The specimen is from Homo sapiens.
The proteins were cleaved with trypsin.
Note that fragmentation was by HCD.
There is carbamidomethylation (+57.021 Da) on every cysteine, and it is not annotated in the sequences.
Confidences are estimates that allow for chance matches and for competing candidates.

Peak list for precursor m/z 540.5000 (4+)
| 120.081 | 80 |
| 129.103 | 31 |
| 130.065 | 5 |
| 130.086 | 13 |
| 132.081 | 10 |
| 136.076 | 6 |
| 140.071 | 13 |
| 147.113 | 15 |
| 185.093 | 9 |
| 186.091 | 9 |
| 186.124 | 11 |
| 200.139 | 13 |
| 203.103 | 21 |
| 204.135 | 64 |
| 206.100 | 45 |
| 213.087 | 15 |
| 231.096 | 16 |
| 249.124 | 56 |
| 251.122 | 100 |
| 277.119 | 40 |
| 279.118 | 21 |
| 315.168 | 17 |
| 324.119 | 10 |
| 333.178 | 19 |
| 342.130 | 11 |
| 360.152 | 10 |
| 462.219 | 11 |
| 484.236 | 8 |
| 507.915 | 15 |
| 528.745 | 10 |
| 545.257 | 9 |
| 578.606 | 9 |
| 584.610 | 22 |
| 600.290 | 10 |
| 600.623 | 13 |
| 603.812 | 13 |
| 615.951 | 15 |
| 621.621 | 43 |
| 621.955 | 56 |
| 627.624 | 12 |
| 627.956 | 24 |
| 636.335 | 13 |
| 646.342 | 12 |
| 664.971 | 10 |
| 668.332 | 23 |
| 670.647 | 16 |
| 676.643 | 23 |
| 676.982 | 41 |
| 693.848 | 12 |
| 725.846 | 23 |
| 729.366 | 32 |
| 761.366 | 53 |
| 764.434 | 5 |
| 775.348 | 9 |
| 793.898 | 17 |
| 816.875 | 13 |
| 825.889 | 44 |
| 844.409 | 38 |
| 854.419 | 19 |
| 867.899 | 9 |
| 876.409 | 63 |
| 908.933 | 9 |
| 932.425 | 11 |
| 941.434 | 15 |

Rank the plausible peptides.
MFETEADEKREM[Oxidation]ALEEGK
Confidence: almost certain, 99%

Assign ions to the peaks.
120.081,immonium F
129.103,y1-H2O+
130.086,y1-NH3+
147.113,y1+
186.124,y2-H2O+
203.103,int. ET-CO
204.135,y2+
213.087,int. ET-H2O
231.096,int. ET
249.124,int. FE-CO
251.122,a2+
277.119,int. FE
279.118,b2+
315.168,y3-H2O+
333.178,y3+
462.219,y4+
484.236,y12+++
507.915,y13+++
584.610,y15+++
603.812,y10++
627.624,y16+++
627.956,y16+++ isotope
636.335,y11-CH4SO++
646.342,y6+
668.332,y11++
676.643,y17+++
676.982,y17+++ isotope
693.848,y12-CH4SO++
725.846,y12++
729.366,y13-CH4SO++
761.366,y13++
816.875,y14-H2O++
825.889,y14++
844.409,y15-CH4SO++
867.899,y15-NH3++
876.409,y15++
932.425,y16-NH3++

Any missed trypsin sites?
2, on the C-terminal side of K9 and R10.